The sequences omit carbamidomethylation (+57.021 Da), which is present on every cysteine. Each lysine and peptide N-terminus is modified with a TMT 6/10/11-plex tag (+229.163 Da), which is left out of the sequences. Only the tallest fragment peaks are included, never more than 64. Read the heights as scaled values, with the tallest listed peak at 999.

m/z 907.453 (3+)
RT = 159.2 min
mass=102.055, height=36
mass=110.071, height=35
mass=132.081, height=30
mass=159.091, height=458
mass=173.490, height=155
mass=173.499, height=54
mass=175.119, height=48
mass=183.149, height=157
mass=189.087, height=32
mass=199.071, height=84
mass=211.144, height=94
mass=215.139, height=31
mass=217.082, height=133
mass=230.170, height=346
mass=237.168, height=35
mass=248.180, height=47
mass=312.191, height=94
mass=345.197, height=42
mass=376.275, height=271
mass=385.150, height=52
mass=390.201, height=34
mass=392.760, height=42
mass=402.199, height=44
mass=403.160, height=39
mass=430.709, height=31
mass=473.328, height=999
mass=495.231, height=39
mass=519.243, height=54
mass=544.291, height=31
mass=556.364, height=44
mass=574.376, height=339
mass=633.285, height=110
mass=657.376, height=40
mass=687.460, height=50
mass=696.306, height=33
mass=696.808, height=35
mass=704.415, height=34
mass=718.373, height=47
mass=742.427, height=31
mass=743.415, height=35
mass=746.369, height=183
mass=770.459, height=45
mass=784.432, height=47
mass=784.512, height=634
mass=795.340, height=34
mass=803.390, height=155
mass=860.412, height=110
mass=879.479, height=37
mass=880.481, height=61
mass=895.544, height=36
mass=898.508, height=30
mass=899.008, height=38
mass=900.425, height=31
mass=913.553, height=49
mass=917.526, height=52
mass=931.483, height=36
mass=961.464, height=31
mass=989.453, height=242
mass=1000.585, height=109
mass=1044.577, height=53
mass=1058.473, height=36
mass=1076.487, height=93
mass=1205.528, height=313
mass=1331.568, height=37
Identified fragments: imm(E) at 102.055, imm(W) at 159.091, internal PI-CO at 183.149, internal ES-CO at 189.087, internal ES-H2O at 199.071, internal PI at 211.144, internal IT at 215.139, internal ES at 217.082, whole tag at 230.170, y2^2+ at 237.168, internal PIT at 312.191, y1 at 376.275, internal SEW-H2O at 385.150, b1 at 390.201, y5^2+ at 392.760, internal SEW at 403.160, y2 at 473.328, b2 at 519.243, y3-H2O at 556.364, y3 at 574.376, b3 at 633.285, y4 at 687.460, a4 at 718.373, b4 at 746.369, y5 at 784.512, b5 at 803.390, b6 at 860.412, y6-H2O at 895.544, y6 at 913.553, a7 at 961.464, b7 at 989.453, y7 at 1000.585, b8-H2O at 1058.473, b8 at 1076.487, b9 at 1205.528
Candidate: CENLGGESEWSEISEPITPK (99%)
Modifications: only the fixed ones | Chemical formula: C112[13C]8H188N26[15N]2O41S | Calculated mass: 2719.3417 Da | Share of listed intensity explained: 81% | Bonds covered: 16 of 19 | Stretches of unproven order: W10-I13
Likely also present: QEGIIFIGPPSSAIR, charge 2, m/z 907.52; its peaks: y1 at 175.119, b3 at 544.291, b4 at 657.376, b5 at 770.459, y8 at 784.432, b6 at 917.526, y10 at 1044.577

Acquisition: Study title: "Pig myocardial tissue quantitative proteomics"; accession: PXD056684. Origin (species): Sus scrofa domesticus. Sample conditions: strain: Large White; material: myocardial tissue. Digestion of the proteins employed trypsin. Spectra were recorded on Orbitrap Fusion using HCD fragmentation.